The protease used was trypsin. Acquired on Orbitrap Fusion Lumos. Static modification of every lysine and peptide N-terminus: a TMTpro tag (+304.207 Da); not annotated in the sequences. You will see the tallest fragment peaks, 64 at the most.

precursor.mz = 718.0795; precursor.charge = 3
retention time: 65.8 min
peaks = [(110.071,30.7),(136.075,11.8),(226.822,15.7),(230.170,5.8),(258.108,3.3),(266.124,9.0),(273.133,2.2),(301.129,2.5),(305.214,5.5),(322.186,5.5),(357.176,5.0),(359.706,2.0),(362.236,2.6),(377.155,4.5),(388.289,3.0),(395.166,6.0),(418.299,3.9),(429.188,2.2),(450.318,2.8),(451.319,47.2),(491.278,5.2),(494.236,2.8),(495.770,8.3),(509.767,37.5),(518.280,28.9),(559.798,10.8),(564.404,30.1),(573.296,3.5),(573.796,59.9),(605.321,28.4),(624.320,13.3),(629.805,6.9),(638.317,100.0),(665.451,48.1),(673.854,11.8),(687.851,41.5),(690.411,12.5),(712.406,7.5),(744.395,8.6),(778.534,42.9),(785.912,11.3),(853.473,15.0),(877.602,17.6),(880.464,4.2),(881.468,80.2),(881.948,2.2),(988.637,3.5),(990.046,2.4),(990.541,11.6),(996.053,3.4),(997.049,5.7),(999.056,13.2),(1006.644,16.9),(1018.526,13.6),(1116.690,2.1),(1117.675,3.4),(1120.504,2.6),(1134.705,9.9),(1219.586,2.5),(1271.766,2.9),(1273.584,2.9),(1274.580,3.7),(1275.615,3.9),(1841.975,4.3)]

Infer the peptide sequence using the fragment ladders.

A neutral mass of 2151.217 Da follows from the precursor at m/z 718.0795 with charge 3+.

y series | from C-terminus | start H2O + H+ (19.018):
y1 451.319: +432.301 = K(+304.21)
y2 564.404: +113.085 = L/I
y3 665.451: +101.047 = T
y4 778.534: +113.083 = L/I
y5 877.602: +99.068 = V
y6 1006.644: +129.042 = E
y7 1134.705: +128.061 = Q
y8 1271.766: +137.061 = H
Delta (MH+ - last y): 880.46 = a gap of unknown composition

b ladder (N-terminus first), start = proton (1.007):
b1 362.236: +361.229 = G with the terminal +304.21
b2 491.278: +129.042 = E
b3 605.321: +114.043 = N
b5 881.468: +276.147 = a gap, perhaps L/I + Y
b6 1018.526: +137.058 = H

Combined: GEN[276.147 Da]HQEVLTLK. These steps give only the mass of each gap. Each L may be isoleucine.

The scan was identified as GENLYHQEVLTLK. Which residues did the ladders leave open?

- LY: calculated 276.147, observed 276.147
The whole peptide comes to 2151.218 Da, against 2151.217 measured.

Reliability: confident
Fragment ions: 110.07 -> Imm-H, 136.08 -> Imm-Y, 258.11 -> int(QE), 266.12 -> int(HQ), 273.13 -> int(YH-CO), 301.13 -> int(YH), 305.21 -> intact tag, 357.18 -> int(ENL), 362.24 -> b1, 377.16 -> int(HQE-H2O), 395.17 -> int(HQE), 429.19 -> int(YHQ), 451.32 -> y1, 491.28 -> b2, 494.24 -> int(HQEV), 509.77 -> b6^2, 564.40 -> y2, 573.80 -> b7^2, 605.32 -> b3, 629.81 -> b8-NH3^2, 638.32 -> b8^2, 665.45 -> y3, 687.85 -> b9^2, 712.41 -> p-NH3^3, 744.40 -> b10^2, 778.53 -> y4, 785.91 -> b11-H2O^2, 853.47 -> a5, 877.60 -> y5, 881.47 -> b5, 988.64 -> y6-H2O, 1006.64 -> y6, 1018.53 -> b6, 1116.69 -> y7-H2O, 1117.68 -> y7-NH3, 1134.71 -> y7, 1271.77 -> y8